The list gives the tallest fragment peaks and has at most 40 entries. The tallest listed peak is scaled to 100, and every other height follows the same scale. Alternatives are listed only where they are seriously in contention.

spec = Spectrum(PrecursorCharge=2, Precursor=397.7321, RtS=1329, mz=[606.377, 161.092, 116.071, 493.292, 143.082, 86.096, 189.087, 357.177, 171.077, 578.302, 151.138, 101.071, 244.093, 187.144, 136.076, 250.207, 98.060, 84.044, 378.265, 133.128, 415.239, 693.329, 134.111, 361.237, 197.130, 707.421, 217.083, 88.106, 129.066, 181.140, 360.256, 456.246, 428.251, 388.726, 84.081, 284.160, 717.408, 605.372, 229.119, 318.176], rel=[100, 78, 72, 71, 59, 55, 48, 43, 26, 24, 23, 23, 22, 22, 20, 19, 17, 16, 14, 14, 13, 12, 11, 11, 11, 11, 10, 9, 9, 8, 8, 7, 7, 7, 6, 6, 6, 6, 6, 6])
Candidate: STLDQVK(+4) (very high)
Modifications: a SILAC label on K7; Calculated monoisotopic mass: 793.4483 Da; Mass error: +1.6 ppm; Matched intensity: 66%; Bond coverage: 6 of 6; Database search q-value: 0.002; Protein's organism: Homo sapiens; Neutral mass: 793.450 Da
Peak labels: imm(Q-NH3) = 84.044 | imm(L/I) = 86.096 | imm(Q) = 101.071 | y1-H2O = 133.128 | y1-NH3 = 134.111 | y1 = 151.138 | a2 = 161.092 | b2-H2O = 171.077 | b2 = 189.087 | int(LD) = 229.119 | int(DQ) = 244.093 | y2 = 250.207 | b3-H2O = 284.160 | int(LDQ) = 357.177 | y3-H2O = 360.256 | y3-NH3 = 361.237 | y3 = 378.265 | prec-H2O^2+ = 388.726 | int(LDQV) = 456.246 | y4 = 493.292 | y5 = 606.377 | y6 = 707.421

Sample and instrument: Origin (species): Homo sapiens. The study asks how cells tolerate RNA damage caused by the chemotherapeutic nucleoside analogue azacytidine, and identifies RNF25 as a resistance factor and GCN1/GCN2 as mediators of the integrated stress response. Triple-SILAC-labelled HAP1 cells of different genotypes (control AAVS, RNF25, GCN1 or GCN2 knockout) were treated with cytidine or azacytidine for 4 hours. Labels were pooled, and ubiquitylome (diGly) and phosphoproteome enrichments were analysed. SILAC HAP1 lysates (RIPA, 500 mM NaCl, sonication) pooled 1:1:1, acetone precipitated, trypsin digested; diGly antibody or TiO2 enrichment, SCX fractionation, StageTips; nanoLC C18 55 cm, DDA top15 HCD on Orbitrap. The sample: strain: HAP1; material: cells; dose: 5 µM; time: 4 hours; extract: diGly (ubiquitin remnant) peptide enrichment. The digestion used trypsin. Peptides were fragmented with HCD and the spectra were recorded on Q Exactive Plus.